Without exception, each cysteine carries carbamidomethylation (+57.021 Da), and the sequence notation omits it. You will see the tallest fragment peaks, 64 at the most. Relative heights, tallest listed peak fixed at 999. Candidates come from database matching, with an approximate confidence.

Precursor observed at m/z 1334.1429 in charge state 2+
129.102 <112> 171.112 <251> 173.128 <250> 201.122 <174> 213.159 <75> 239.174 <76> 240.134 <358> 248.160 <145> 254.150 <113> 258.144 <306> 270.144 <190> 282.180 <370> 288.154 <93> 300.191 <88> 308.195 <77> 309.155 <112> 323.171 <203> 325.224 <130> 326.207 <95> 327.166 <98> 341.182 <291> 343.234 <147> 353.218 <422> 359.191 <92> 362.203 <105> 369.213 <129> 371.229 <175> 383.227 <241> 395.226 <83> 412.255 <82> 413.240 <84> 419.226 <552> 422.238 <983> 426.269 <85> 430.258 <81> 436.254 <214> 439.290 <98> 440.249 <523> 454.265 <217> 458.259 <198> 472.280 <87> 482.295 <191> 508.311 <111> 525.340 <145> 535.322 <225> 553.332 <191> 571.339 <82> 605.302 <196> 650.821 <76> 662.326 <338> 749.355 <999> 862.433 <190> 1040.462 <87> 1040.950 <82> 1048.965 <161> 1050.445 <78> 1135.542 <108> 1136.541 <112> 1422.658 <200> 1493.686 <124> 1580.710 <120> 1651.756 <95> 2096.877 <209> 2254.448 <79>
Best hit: VASISLPTSCASAGTQ[+0.9840]CLISGWGNTK (good)
Calculated monoisotopic mass: 2666.2680 Da | Precursor error: +1.2 ppm | Source protein: Serine protease 1 (PRSS1, P00760) | Position in protein: 123-148 | Protein's organism: Bos taurus | Precursor neutral mass: 2666.271 Da | Residues the ladder does not order: V1-A2, P7-C10, G14-Q16, C17-L18, T25-K26
Peaks accounted for: 749.355 -> y7 | 419.226 -> y4 | 440.249 -> b5-H2O | 353.218 -> b4-H2O | 240.134 -> b3-H2O | 662.326 -> y6 | 258.144 -> b3 | 171.112 -> b2 | 173.128 -> int. SI-CO | 1422.658 -> y13 | 458.259 -> b5 | 605.302 -> y5 | 553.332 -> b6-H2O | 270.144 -> int. SIS-H2O | 862.433 -> y8 | 371.229 -> b4 | 201.122 -> int. SI | 1048.965 -> y20²⁺ | 343.234 -> a4 | 248.160 -> y2 | 1493.686 -> y14 | 1580.710 -> y15 | 129.102 -> y1-H2O | 1136.541 -> y10 13C | 1135.542 -> y10 | 362.203 -> y3 | 1651.756 -> y16 | 288.154 -> int. SIS | 359.191 -> int. ASIS | 1040.462 -> y20-NH3²⁺ | 571.339 -> b6

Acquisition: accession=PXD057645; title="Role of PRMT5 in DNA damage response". Origin (species): Homo sapiens. Sample details: treatment: untreated. Digested with trypsin. Fragment spectra were generated by HCD and measured on Orbitrap Exploris 240.